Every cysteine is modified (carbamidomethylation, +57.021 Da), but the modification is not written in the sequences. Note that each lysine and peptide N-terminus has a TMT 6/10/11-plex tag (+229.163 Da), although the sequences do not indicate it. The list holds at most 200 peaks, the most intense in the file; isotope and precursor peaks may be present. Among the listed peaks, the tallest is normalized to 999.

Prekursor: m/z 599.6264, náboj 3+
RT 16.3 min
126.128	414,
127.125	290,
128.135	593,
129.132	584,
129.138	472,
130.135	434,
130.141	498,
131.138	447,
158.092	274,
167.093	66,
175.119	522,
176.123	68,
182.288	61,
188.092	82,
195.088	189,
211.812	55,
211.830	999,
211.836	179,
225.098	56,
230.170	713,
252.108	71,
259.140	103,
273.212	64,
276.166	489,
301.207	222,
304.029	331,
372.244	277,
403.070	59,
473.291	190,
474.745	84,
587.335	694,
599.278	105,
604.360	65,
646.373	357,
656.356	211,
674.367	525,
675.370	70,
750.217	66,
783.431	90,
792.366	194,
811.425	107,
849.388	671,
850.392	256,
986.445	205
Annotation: y1 at 175.119, y2 at 276.166, y8 at 792.366, y9 at 849.388, y10 at 986.445, b1 at 301.207, b2 at 372.244, b3 at 473.291, b4 at 587.335, b5 at 674.367, b6 at 811.425, b7^2 at 474.745, y1-NH3 at 158.092, y2-NH3 at 259.140, b5-H2O at 656.356, a1 at 273.212, a5 at 646.373, a6 at 783.431, internal-HG-CO at 167.093, internal-HG at 195.088, internal-SH at 225.098, internal-HGG at 252.108, whole tag at 230.170, tag reporter at 126.128, tag reporter at 127.125, tag reporter at 128.135, tag reporter at 129.132, tag reporter at 129.138, tag reporter at 130.135, tag reporter at 130.141, tag reporter at 131.138, y1 13C at 176.123, b5 13C at 675.370, y9 13C at 850.392
Sequences that fit:
* AATNSHHGGAGAMETR [99%]
Protein's organism: Mus musculus; Order not fixed by the main ion series: G9-E14

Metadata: Source species: Mus musculus. Peptides were generated by digestion with trypsin. Instrument of acquisition: Q Exactive HF.